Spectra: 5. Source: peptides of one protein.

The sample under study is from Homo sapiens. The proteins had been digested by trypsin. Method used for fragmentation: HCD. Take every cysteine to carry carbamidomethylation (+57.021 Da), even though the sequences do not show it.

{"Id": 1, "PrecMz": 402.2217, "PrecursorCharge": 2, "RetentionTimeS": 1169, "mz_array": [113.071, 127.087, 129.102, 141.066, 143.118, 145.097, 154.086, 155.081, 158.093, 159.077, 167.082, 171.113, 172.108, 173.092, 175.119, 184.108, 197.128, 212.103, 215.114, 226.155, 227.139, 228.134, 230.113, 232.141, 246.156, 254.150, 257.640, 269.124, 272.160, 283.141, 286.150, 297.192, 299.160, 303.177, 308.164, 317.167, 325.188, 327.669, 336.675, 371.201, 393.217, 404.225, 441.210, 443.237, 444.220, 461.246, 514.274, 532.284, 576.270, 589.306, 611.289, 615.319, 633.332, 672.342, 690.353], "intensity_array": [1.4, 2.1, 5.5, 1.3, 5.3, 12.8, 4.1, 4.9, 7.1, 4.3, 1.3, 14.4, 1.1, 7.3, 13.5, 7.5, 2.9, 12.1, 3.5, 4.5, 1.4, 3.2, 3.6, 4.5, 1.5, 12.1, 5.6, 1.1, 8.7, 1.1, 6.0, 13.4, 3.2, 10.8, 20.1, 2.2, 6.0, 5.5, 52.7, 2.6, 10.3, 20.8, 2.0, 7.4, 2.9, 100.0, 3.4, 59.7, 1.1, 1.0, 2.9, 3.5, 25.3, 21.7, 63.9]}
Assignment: LGTAGTAGR
Confidence: 99%
Peak annotations: 141.066 is internal-GT-H2O; 143.118 is a2; 145.097 is internal-TA-CO; 155.081 is internal-TA-H2O; 158.093 is y1-NH3; 159.077 is internal-GT; 171.113 is b2; 173.092 is internal-TA; 175.119 is y1; 212.103 is internal-GTA-H2O; 215.114 is y2-NH3; 230.113 is internal-GTA; 232.141 is y2; 254.150 is b3-H2O; 257.640 is y6-H2O++; 272.160 is b3; 286.150 is y3-NH3; 303.177 is y3; 308.164 is y7-H2O++; 317.167 is y7++; 325.188 is b4-H2O; 336.675 is y8-H2O++; 393.217 is precursor-H2O++; 404.225 is y4; 443.237 is y5-H2O; 444.220 is y5-NH3; 461.246 is y5; 514.274 is y6-H2O; 532.284 is y6; 615.319 is y7-H2O; 633.332 is y7; 672.342 is y8-H2O; 690.353 is y8

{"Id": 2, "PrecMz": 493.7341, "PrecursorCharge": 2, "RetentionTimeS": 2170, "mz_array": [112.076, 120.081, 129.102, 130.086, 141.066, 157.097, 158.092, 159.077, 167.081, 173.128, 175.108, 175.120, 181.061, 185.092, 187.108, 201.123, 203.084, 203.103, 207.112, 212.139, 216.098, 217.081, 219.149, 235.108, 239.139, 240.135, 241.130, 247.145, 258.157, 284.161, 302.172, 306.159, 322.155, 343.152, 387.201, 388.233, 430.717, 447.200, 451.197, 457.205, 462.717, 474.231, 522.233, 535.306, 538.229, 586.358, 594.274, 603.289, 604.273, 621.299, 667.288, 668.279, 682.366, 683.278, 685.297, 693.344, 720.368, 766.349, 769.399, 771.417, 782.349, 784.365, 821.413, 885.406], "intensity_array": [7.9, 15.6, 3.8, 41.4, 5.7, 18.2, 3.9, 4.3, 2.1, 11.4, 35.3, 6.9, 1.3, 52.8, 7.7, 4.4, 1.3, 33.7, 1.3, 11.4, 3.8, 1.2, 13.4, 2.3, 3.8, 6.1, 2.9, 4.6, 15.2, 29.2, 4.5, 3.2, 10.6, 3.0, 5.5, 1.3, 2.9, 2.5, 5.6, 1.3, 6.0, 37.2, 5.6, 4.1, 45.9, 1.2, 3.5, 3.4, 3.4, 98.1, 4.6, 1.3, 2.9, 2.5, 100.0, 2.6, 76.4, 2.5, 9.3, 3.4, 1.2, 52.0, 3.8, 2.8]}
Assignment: TTVFSEM(+15.99)R
Confidence: 99%
Peak annotations: 120.081 is imm F; 158.092 is y1-NH3; 173.128 is internal-TV-CO; 175.108 is a2; 175.120 is y1; 185.092 is b2-H2O; 201.123 is internal-TV; 203.103 is b2; 207.112 is internal-FS-CO; 217.081 is internal-SE; 219.149 is internal-VF-CO; 235.108 is internal-FS; 247.145 is internal-VF; 258.157 is y2-CH4SO; 284.161 is b3-H2O; 302.172 is b3; 322.155 is y2; 343.152 is y5++; 387.201 is y3-CH4SO; 451.197 is y3; 474.231 is y4-CH4SO; 538.229 is y4; 621.299 is y5-CH4SO; 667.288 is y5-H2O; 685.297 is y5; 720.368 is y6-CH4SO; 766.349 is y6-H2O; 784.365 is y6; 821.413 is y7-CH4SO; 885.406 is y7

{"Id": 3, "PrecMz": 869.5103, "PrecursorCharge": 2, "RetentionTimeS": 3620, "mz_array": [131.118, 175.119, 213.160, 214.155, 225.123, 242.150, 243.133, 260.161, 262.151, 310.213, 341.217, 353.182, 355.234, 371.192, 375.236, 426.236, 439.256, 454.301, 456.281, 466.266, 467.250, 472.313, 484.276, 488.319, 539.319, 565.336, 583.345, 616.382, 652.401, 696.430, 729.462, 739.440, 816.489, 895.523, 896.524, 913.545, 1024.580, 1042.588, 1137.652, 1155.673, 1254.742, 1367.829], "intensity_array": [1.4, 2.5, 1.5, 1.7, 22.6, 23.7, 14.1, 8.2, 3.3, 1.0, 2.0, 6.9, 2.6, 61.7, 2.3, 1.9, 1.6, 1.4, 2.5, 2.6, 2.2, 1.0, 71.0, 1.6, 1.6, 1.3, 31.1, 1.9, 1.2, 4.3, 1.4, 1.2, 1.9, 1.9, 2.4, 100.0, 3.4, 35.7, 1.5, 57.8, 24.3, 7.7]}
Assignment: (+42.01)-SLQLVLEPSLQLLSR
Confidence: 99%
Peak annotations: 175.119 is y1; 213.160 is internal-LV; 214.155 is internal-LQ-CO; 225.123 is b2-H2O; 242.150 is internal-LQ; 243.133 is b2; 262.151 is y2; 341.217 is internal-QLV; 353.182 is b3-H2O; 355.234 is internal-LQL; 371.192 is b3; 375.236 is y3; 426.236 is internal-PSLQ; 439.256 is internal-VLEP; 454.301 is internal-LQLV; 456.281 is a4; 466.266 is b4-H2O; 467.250 is b4-NH3; 484.276 is b4; 488.319 is y4; 539.319 is internal-PSLQL; 565.336 is b5-H2O; 583.345 is b5; 616.382 is y5; 652.401 is internal-PSLQLL; 696.430 is b6; 729.462 is y6; 739.440 is y13-H2O++; 816.489 is y7; 896.524 is y8-NH3; 913.545 is y8; 1024.580 is y9-H2O; 1042.588 is y9; 1137.652 is y10-H2O; 1155.673 is y10; 1254.742 is y11; 1367.829 is y12

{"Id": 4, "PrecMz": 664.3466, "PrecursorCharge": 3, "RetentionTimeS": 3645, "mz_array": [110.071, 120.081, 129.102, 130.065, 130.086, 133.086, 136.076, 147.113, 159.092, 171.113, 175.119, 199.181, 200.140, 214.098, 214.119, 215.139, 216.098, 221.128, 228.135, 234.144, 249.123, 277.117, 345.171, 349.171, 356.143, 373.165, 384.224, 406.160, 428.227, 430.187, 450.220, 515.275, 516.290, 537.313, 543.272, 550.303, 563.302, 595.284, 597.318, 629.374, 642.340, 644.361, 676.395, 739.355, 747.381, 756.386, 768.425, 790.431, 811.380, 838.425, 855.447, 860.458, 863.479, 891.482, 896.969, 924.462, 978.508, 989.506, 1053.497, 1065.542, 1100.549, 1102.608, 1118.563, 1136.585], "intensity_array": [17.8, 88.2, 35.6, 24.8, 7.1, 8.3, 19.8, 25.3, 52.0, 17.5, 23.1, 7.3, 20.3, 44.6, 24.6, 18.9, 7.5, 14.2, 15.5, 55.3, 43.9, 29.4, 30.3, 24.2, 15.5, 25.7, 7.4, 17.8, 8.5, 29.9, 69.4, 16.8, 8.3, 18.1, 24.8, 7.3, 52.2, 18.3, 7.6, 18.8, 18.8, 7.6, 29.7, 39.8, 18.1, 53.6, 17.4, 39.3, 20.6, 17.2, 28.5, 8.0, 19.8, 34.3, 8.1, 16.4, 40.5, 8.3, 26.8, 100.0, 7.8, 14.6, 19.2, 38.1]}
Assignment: WWGIVNVASSTNLLTDSK
Confidence: 99%
Peak annotations: 129.102 is y1-H2O; 130.086 is y1-NH3; 147.113 is y1; 159.092 is imm W; 171.113 is internal-GI; 200.140 is internal-NL-CO; 214.119 is internal-VN; 215.139 is internal-LT; 216.098 is internal-TN; 228.135 is internal-NL; 234.144 is y2; 345.171 is a2; 349.171 is y3; 373.165 is b2; 384.224 is internal-GIVN; 430.187 is b3; 450.220 is y4; 515.275 is a4; 543.272 is b4; 563.302 is y5; 642.340 is b5; 676.395 is y6; 739.355 is b6-NH3; 756.386 is b6; 790.431 is y7; 838.425 is b7-NH3; 855.447 is b7; 891.482 is y8; 978.508 is y9; 1065.542 is y10; 1100.549 is b10; 1118.563 is y11-H2O; 1136.585 is y11

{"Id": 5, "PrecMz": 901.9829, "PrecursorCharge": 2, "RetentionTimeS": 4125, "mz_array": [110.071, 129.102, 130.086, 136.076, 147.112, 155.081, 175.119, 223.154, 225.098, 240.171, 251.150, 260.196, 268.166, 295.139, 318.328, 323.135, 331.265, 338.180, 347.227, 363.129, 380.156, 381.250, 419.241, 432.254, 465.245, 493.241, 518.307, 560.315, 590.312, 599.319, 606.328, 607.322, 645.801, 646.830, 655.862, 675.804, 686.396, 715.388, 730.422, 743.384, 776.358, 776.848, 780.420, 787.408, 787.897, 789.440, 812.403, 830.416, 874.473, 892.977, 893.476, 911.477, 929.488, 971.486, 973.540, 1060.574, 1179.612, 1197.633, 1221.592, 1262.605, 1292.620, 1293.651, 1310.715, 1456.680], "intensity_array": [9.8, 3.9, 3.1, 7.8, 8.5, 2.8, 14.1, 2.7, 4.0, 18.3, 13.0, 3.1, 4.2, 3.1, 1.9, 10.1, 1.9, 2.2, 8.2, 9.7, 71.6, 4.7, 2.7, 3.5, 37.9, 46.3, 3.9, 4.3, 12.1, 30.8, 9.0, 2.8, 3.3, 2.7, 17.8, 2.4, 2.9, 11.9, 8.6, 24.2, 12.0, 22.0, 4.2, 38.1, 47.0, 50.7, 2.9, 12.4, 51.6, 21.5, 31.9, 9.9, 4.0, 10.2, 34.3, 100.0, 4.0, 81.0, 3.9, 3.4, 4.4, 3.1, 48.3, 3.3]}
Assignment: (-17.03)-QNPGILHSVSGGLQSAVR
Confidence: 99%
Peak annotations: 110.071 is imm H; 155.081 is internal-PG; 175.119 is y1; 223.154 is internal-LH-CO; 225.098 is internal-HS; 251.150 is internal-LH; 268.166 is internal-PGI; 295.139 is a3; 323.135 is b3; 338.180 is internal-LHS; 363.129 is b4-NH3; 380.156 is b4; 381.250 is internal-PGIL; 432.254 is y4; 465.245 is b9++; 493.241 is b5; 518.307 is internal-PGILH; 560.315 is y5; 590.312 is y12-H2O++; 599.319 is y12++; 606.328 is b6; 655.862 is y13++; 715.388 is a7; 730.422 is y7; 743.384 is b7; 789.440 is y16++; 812.403 is b8-H2O; 830.416 is b8; 874.473 is y9; 892.977 is precursor-H2O++; 893.476 is precursor-H2O++ iso1; 911.477 is b9-H2O; 929.488 is b9; 973.540 is y10; 1060.574 is y11; 1179.612 is y12-H2O; 1197.633 is y12; 1310.715 is y13

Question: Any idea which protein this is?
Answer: Proto-oncogene Wnt-1 (WNT1, P04628).

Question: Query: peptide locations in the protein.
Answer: WWGIVNVASSTNLLTDSK (34-51), SLQLVLEPSLQLLSR (52-66), QNPGILHSVSGGLQSAVR (74-91), TTVFSEMR (208-215), LGTAGTAGR (305-313).

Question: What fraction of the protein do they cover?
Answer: Out of 370 residues, 68; that is 18%.